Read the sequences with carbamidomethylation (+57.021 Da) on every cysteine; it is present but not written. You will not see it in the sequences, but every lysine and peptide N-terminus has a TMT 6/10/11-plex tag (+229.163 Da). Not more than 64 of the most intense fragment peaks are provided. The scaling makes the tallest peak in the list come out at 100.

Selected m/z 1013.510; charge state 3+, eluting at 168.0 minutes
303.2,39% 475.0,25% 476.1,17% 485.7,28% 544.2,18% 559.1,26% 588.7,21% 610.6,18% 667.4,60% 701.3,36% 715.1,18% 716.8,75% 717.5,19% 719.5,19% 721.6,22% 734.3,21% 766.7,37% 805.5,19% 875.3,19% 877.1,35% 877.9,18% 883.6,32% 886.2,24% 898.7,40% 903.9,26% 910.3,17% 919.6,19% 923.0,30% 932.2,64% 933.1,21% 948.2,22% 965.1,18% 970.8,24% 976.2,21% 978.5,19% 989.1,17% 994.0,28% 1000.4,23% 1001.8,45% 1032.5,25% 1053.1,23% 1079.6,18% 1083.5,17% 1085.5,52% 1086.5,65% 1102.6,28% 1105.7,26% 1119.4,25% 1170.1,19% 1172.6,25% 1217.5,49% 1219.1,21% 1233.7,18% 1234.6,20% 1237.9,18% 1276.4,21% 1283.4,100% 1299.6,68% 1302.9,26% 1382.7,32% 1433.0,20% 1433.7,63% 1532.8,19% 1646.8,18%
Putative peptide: GPFQSETPFLVVDCFPDATLIGDQR
Confidence: highly likely, 90%
Competing matches: -
Modified residues: only the fixed ones
Theoretical neutral mass: 3037.5058 Da
Intensity explained: 23%
Taxon: Paratrimastix pyriformis
Precursor neutral mass: 3037.508 Da
Annotation: y2 at 303.2, y4 at 475.0, b10^2 at 667.4, y6 at 701.3, b12^2 at 766.7, b6 at 875.3, b14^2 at 903.9, y16^2 at 910.3, y18^2 at 1032.5, b17^2 at 1083.5, y10 at 1085.5, b18^2 at 1119.4, b19^2 at 1170.1, b24^2 or b11 at 1433.0, b13 at 1646.8

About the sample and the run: The sample was prepared from Paratrimastix pyriformis. Recorded for this sample: material: cells; tmt channels: differential centrifugation subcellular fractions (LOPIT). Proteolysis: trypsin. Data were collected with CID fragmentation on Orbitrap Fusion. Fragment masses are of low resolution, good to about 0.5 m/z.